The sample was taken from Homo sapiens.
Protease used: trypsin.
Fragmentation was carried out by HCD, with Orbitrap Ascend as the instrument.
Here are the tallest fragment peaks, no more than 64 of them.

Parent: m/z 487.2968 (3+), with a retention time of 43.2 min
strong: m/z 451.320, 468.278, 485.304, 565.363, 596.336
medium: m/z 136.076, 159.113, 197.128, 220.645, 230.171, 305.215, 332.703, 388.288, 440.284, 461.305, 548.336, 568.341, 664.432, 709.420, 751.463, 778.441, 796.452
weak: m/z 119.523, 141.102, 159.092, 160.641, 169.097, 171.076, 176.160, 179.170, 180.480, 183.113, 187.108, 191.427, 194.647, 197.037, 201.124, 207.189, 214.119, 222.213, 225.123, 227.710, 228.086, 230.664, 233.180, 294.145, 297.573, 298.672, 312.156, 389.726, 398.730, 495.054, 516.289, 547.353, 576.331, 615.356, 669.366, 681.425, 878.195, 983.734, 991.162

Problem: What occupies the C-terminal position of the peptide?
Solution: Lysine, i.e. K.

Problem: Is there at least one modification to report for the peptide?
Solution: Yes, the following: a TMTpro tag on the N-terminus and a TMTpro tag on K7.

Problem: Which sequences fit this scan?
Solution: (tmtpro)-YQISVNK(tmtpro) (confident)

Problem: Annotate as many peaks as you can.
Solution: 596.336 is b2 | 468.278 is b1 | 565.363 is y2 | 451.320 is y1 | 159.113 is int SV-CO | 778.441 is b4-H2O | 305.215 is tag ion | 709.420 is b3 | 664.432 is y3 | 440.284 is a1 | 796.452 is b4 | 548.336 is y2-NH3 | 568.341 is a2 | 751.463 is y4 | 136.076 is immonium Y | 681.425 is a3 | 187.108 is int SV | 183.113 is int IS-H2O | 201.124 is int IS | 169.097 is int SV-H2O | 547.353 is y2-H2O | 214.119 is int VN

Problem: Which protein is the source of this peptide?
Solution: Fibrinogen beta chain (FGB, P02675), residues 368 to 374.

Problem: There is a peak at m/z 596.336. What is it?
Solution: m/z 596.336: b2, the first 2 residues (YQ), charge 1+.

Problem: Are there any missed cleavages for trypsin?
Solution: No, none.